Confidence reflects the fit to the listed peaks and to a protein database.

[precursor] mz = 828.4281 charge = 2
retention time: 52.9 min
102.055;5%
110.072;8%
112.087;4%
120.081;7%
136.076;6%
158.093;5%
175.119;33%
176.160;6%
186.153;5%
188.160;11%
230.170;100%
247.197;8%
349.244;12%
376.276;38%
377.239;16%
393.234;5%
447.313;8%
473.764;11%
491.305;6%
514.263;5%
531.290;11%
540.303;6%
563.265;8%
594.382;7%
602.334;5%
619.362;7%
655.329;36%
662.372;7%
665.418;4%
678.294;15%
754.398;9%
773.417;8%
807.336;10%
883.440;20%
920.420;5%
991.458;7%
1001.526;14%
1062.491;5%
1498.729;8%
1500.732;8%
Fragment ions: immonium E at 102.055 | immonium R-NH3 at 112.087 | immonium F at 120.081 | immonium Y at 136.076 | y(1)-NH3 at 158.093 | y(1) at 175.119 | cleaved tag at 230.170 | a(1) at 349.244 | b(1) at 377.239 | y(4)-NH3 at 514.263 | y(4) at 531.290 | b(2) at 540.303 | b(3) at 655.329 | b(4) at 754.398 | y(6) at 773.417 | b(5) at 883.440 | y(8) at 1001.526
Peptide candidates: {"(tmt)-FYDVELENLER": 0.99}
Mods: a TMT 6/10/11-plex tag on the N-terminus | Calculated monoisotopic mass: 1654.8405 Da

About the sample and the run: Sample source (organism): Mus musculus. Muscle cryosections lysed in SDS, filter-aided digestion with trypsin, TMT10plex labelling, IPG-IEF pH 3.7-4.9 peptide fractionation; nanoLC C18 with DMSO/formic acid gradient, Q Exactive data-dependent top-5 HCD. The proteins underwent trypsin digestion. How were the spectra acquired? On Q Exactive, using HCD.